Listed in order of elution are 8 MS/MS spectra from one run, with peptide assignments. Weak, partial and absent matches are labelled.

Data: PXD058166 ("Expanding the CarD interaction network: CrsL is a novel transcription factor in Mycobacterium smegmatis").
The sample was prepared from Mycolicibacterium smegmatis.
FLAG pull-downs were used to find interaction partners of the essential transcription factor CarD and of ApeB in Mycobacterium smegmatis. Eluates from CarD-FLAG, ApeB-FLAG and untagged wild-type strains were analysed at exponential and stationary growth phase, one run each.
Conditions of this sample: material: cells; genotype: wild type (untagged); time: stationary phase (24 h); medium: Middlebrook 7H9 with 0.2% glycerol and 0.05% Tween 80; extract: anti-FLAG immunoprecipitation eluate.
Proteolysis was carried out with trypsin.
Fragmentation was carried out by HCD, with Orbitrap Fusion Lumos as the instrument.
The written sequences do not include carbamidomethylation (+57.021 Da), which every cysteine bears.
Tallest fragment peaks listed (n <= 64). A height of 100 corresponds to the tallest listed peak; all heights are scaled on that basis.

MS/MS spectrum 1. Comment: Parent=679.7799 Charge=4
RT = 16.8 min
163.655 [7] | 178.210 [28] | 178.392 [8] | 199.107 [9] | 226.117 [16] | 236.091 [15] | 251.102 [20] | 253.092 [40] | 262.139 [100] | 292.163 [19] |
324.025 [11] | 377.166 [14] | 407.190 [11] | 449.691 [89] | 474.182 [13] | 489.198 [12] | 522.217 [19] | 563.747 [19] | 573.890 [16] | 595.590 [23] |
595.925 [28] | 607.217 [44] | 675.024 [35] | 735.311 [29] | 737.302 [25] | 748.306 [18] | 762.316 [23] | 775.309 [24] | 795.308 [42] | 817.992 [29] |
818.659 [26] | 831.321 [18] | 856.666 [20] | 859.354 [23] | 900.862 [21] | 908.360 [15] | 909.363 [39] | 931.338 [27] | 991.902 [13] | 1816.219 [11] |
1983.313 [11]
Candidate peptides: no reliable match

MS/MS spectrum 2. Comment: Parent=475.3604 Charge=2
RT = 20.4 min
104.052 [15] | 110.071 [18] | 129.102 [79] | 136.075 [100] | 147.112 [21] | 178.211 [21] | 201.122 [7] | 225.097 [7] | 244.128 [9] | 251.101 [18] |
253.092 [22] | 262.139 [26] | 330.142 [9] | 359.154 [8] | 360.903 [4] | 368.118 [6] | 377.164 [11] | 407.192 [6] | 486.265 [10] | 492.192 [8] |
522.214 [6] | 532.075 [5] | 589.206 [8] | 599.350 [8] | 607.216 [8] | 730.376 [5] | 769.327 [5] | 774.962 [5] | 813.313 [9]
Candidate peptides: unassigned

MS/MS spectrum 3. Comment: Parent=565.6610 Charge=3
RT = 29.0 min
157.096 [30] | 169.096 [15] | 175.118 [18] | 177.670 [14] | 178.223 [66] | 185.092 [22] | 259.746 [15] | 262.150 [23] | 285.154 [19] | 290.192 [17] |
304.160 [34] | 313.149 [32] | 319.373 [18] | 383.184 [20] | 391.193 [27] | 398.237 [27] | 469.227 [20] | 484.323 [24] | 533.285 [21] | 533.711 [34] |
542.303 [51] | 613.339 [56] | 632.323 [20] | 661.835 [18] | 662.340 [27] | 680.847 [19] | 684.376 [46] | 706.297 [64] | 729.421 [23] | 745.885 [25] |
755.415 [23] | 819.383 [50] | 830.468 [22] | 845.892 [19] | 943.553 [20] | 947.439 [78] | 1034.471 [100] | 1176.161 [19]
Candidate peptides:
1. VIKPVAGQFAAAGVNPR (confidence 0.90)
Modifications: none; Intensity explained: 16%; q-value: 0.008; Protein: Large ribosomal subunit protein uL3 (rplC, A0QSD1)
Matched peaks: y1 (175.118); y5 (542.303); y6 (613.339); y7 (684.376); y8 (755.415)

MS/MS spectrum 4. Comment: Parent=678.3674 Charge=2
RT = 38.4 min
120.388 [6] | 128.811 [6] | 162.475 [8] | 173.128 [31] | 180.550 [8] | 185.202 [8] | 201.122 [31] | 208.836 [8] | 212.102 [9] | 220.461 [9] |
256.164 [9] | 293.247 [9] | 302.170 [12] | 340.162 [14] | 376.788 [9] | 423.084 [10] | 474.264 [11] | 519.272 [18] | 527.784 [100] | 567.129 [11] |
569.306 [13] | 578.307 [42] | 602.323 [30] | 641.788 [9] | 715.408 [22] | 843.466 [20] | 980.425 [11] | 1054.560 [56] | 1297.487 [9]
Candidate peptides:
1. TVLNGTPAGALADR (confidence 0.40)
Matched peaks: a2 (173.128); b2 (201.122); int(ALA) (256.164); y4 (474.264); y12-H2O++ (569.306); y12++ (578.307); y6 (602.323)

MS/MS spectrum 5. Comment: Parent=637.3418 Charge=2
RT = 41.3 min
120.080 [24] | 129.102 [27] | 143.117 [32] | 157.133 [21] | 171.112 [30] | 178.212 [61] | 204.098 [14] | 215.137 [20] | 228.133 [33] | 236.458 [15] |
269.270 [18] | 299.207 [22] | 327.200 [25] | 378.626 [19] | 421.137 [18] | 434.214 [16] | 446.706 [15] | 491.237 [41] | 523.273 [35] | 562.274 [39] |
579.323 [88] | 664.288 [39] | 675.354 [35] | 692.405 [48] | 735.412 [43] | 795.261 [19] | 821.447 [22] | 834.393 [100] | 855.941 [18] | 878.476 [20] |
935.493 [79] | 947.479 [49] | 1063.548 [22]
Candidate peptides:
1. GGLVLGLEDSASR (confidence 0.85)
Modifications: none; Intensity explained: 24%; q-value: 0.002
Matched peaks: b3 (228.133); a4 (299.207); b4 (327.200); y6 (664.288); y8 (834.393); y9 (947.479)
Further peaks fit a co-eluting peptide: IHNTLVGIQGGEIAAVYR/3 at m/z 637.69, with b5 (579.323); y6 (692.405); b7 (735.412); y7 (821.447); y8 (878.476); y9 (935.493); y10 (1063.548)

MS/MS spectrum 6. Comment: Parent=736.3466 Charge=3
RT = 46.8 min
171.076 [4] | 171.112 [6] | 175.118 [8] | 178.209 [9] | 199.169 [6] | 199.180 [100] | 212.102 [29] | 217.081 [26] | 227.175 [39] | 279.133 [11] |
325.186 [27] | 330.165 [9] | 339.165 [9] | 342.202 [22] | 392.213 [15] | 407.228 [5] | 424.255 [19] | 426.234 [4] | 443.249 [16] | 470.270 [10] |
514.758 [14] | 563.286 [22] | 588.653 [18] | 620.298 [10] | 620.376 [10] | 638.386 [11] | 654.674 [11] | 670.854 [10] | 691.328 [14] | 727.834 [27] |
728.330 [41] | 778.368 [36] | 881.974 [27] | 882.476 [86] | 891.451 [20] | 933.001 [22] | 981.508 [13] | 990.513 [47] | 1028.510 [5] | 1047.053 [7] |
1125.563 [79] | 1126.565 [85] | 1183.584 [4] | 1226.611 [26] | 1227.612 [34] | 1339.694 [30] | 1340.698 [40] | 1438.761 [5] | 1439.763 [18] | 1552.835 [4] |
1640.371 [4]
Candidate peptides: none found
Part of the spectrum fits: LLDTPNLVLTPHIASAGESTR/3 at m/z 735.74, with y1 (175.118); b2 (227.175); b3 (342.202); b4 (443.249); y6 (620.298); y8 (778.368); y9 (891.451); y10 (1028.510); y11 (1125.563); y12 (1226.611); y13 (1339.694); y14 (1438.761)

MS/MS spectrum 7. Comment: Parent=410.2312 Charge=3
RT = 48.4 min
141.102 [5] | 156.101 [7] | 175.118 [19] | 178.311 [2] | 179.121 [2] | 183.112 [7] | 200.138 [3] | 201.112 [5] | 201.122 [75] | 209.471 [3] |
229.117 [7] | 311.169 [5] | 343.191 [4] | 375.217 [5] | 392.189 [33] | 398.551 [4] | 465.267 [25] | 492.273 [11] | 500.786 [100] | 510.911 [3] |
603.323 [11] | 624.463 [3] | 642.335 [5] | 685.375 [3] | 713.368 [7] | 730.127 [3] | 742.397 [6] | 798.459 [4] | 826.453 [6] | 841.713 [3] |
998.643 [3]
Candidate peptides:
1. DLAGLREWIR (confidence 0.80)
Matched peaks: y1 (175.118); a2 (201.122); b2 (229.117); y7++ (465.267); y8-NH3++ (492.273); y8++ (500.786); y4 (603.323); y5-NH3 (742.397)

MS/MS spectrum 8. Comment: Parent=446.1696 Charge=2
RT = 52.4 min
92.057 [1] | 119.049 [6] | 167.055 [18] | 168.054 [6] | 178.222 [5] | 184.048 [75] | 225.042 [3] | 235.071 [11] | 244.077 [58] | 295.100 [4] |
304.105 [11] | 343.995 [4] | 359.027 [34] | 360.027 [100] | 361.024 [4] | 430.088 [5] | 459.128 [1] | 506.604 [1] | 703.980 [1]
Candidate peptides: none found